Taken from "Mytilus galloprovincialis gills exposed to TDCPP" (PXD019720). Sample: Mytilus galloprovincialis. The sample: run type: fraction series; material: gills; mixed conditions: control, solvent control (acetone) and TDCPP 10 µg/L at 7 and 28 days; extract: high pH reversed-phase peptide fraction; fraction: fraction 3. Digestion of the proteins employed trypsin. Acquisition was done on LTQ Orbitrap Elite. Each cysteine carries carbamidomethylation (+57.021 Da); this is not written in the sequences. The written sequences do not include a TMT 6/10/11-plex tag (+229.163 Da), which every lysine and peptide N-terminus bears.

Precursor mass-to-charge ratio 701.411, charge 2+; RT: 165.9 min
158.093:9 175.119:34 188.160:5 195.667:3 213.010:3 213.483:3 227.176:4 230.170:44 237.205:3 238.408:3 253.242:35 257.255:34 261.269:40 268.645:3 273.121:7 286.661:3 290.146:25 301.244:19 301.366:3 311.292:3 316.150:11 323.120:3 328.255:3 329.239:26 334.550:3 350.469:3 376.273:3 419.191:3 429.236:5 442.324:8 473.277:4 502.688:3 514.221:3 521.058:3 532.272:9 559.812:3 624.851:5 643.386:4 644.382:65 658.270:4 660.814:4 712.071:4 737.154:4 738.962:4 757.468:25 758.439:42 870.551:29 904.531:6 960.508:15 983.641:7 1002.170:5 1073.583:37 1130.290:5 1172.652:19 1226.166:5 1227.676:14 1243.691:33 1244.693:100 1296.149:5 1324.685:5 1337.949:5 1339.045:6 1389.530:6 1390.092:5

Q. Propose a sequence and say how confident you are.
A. VISDILLEDR [confident]

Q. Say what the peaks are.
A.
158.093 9 y1-NH3
175.119 34 y1
188.160 5 ?
195.667 3 ?
213.010 3 ?
213.483 3 ?
227.176 4 IL internal
230.170 44 intact tag
237.205 3 ?
238.408 3 ?
253.242 35 ?
257.255 34 ?
261.269 40 ?
268.645 3 ?
273.121 7 y2-NH3
286.661 3 ?
290.146 25 y2
301.244 19 a1
301.366 3 ?
311.292 3 ?
316.150 11 ISD internal
323.120 3 ?
328.255 3 ?
329.239 26 b1
334.550 3 ?
350.469 3 ?
376.273 3 ?
419.191 3 y3
429.236 5 ISDI internal
442.324 8 b2
473.277 4 ?
502.688 3 ?
514.221 3 ?
521.058 3 ?
532.272 9 y4
559.812 3 ?
624.851 5 ?
643.386 4 ?
644.382 65 b4
658.270 4 ?
660.814 4 ?
712.071 4 ?
737.154 4 ?
738.962 4 ?
757.468 25 b5
758.439 42 y6
870.551 29 b6
904.531 6 ?
960.508 15 y8
983.641 7 b7
1002.170 5 ?
1073.583 37 y9
1130.290 5 ?
1172.652 19 ?
1226.166 5 ?
1227.676 14 ?
1243.691 33 ?
1244.693 100 ?
1296.149 5 ?
1324.685 5 ?
1337.949 5 ?
1339.045 6 ?
1389.530 6 ?
1390.092 5 ?

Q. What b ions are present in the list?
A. b1, b2, b4, b5, b6 and b7.

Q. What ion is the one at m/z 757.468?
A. Ion: b5. m/z: 757.468. Corresponds to the first 5 residues (VISDI), charge 1+.